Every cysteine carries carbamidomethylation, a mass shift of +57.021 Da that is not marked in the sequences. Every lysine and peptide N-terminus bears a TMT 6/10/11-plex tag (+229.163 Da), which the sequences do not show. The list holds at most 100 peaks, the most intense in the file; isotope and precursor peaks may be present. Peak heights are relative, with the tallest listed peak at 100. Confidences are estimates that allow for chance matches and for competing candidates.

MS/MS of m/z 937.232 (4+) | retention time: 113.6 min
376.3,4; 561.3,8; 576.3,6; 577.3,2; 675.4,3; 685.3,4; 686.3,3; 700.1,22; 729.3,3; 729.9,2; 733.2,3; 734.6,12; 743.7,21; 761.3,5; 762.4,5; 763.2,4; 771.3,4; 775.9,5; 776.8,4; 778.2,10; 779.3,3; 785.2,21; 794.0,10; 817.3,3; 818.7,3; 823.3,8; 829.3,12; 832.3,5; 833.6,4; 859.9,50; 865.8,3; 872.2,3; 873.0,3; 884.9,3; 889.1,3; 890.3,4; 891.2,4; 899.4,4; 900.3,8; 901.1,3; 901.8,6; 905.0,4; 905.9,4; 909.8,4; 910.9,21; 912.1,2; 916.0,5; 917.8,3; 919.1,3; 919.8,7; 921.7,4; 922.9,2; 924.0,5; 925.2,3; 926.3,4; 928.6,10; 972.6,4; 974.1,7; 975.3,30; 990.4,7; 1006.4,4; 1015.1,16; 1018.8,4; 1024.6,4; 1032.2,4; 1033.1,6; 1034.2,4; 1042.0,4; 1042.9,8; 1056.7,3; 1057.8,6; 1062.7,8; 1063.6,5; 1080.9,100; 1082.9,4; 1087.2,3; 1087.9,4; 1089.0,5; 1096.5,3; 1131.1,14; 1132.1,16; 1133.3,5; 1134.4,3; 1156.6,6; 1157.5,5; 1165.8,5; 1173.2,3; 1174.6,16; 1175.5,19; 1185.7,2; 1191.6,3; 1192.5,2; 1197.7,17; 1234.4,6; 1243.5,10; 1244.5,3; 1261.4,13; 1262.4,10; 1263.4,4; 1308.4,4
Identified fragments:
* 376.3 = y1
* 561.3 = b3
* 576.3 = y3
* 577.3 = y3 isotope
* 675.4 = y4
* 700.1 = b12++
* 743.7 = b13++
* 761.3 = b5
* 794.0 = b14++
* 829.3 = y18+++
* 832.3 = b6
* 859.9 = y11++
* 900.3 = b16++
* 1015.1 = b18++
* 1080.9 = y15++
* 1131.1 = y16++
* 1174.6 = y17++
* 1243.5 = y18++ or b11-H2O
* 1261.4 = b11
* 1262.4 = b11 isotope
Interpretation: SEDSIAGSGVEHSTPDTEPGKEESWVSIK
How sure: 99%
Molecular formula: C153[13C]12H260N37[15N]3O58
Calculated mass: 3744.8939 Da
Share of listed intensity explained: 43%
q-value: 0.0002
Protein: A-kinase anchor protein 12 (AKAP12, Q02952)
Protein's organism: Homo sapiens
Precursor neutral mass: 3744.899 Da

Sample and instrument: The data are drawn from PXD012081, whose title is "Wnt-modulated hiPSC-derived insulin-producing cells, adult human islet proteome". The sample under study is from Homo sapiens. The sample: run type: fraction series; material: hiPSC-derived pancreatic endocrine cells and adult pancreatic islets (mixed in TMT pool); extract: basic pH reversed-phase peptide fraction. Protease: trypsin. Precursors were fragmented using CID; instrument: Orbitrap Fusion. Fragments were measured at unit resolution, so match them within 0.5 m/z.